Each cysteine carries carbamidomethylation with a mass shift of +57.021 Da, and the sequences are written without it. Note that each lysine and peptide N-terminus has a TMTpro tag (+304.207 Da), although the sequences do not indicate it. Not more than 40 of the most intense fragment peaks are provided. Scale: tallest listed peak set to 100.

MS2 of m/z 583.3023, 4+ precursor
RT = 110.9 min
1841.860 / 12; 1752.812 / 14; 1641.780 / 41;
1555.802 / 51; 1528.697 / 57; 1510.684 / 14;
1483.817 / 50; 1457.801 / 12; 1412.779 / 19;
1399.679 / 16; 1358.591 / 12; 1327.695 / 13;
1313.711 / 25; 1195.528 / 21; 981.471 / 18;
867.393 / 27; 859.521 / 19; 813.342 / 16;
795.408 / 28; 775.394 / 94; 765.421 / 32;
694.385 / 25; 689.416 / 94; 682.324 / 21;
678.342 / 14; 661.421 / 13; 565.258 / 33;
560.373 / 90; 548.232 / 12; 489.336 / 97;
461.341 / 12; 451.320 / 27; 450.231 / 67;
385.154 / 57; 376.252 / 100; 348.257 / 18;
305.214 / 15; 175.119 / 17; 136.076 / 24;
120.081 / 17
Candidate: AIAELGIYPAVDPLDSTSR with a calcium ion in place of two protons (+37.947 Da) (unlocalised) 90%
Protein: ATP synthase F(1) complex catalytic subunit beta, mitochondrial (Atp5f1b, P56480)
Residues: 388-406
Assignments: imm(Y) (136.076); y1 (175.119); tag ion (305.214); a1 (348.257); b1 (376.252); y4 (450.231); a2 (461.341); b2 (489.336); y5-17 (548.232); b3 (560.373); y5 (565.258); a4 (661.421); y6 (678.342); b4 (689.416); y7 (775.394); b6 (859.521); y11 (1195.528); y12 (1358.591); y14-18 (1510.684); y14 (1528.697); b12 (1555.802); y15 (1641.780); y16-18 (1752.812); y17 (1841.860)

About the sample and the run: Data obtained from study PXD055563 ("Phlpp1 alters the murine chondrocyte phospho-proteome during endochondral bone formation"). Organism: Mus musculus. Sample conditions: material: chondrocytes; extract: total protein (unenriched); fraction: 04. Digestion protease: trypsin. Run on Orbitrap Fusion Lumos.